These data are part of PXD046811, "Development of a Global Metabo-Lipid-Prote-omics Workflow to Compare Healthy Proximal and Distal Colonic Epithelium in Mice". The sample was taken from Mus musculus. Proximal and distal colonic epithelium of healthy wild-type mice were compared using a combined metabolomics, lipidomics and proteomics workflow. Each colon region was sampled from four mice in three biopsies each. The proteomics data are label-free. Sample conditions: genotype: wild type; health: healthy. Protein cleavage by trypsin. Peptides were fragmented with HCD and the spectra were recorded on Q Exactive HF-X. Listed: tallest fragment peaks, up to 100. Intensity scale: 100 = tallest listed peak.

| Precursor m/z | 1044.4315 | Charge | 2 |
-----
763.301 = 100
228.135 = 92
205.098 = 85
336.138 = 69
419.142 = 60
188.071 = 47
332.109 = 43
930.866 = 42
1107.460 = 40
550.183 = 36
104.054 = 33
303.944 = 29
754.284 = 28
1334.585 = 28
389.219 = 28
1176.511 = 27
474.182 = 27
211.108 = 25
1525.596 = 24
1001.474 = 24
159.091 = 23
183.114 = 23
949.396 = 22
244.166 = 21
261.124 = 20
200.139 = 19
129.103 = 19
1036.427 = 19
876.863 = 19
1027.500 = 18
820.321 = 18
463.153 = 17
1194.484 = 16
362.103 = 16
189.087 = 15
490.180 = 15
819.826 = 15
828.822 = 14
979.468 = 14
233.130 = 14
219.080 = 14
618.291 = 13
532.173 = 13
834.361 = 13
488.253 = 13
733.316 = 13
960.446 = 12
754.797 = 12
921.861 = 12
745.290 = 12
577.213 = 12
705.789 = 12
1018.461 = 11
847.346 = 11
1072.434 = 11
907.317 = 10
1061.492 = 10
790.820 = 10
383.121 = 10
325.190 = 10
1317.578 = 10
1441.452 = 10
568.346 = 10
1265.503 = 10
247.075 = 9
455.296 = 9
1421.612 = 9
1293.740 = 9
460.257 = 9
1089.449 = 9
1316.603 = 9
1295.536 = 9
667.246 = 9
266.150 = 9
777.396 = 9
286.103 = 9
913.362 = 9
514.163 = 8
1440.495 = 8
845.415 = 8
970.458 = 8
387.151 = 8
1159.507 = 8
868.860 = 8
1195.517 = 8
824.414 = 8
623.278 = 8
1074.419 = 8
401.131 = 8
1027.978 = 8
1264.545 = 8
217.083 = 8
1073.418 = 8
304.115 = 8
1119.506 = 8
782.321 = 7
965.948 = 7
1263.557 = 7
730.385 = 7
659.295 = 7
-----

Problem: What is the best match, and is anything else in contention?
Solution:
1. LNPYKNDDTDSASTDDMW (prob. 0.99)

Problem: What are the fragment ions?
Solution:
205.098,y1
336.138,y2
667.246,y5
754.284,y6
930.866,y16^2
228.135,b2
325.190,b3
488.253,b4
730.385,b6
845.415,b7
960.446,b8
1061.492,b9
1176.511,b10
1263.557,b11
1334.585,b12
1421.612,b13
876.863,b16^2
921.861,y16-H2O^2
211.108,b2-NH3
1159.507,b10-NH3
623.278,b11-H2O^2
1317.578,b12-NH3
659.295,b12-NH3^2
200.139,a2
460.257,a4
286.103,TDS-H2O internal
304.115,TDS internal
332.109,DDT internal
362.103,DDM internal
389.219,PYK internal
419.142,DTDS internal
463.153,TDDM internal
618.291,PYKND internal
733.316,PYKNDD internal
104.054,imm. M
159.091,imm. W

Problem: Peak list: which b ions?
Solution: b2, b3, b4, b6, b7, b8, b9, b10, b11, b12, b13 and b16.

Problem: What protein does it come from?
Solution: Protein phosphatase 1A (Ppm1a, P49443), residues 365 to 382.

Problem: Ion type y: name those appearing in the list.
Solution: y1, y2, y5, y6 and y16.

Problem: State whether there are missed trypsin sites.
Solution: The enzyme failed to cut after K5, giving a count of 1.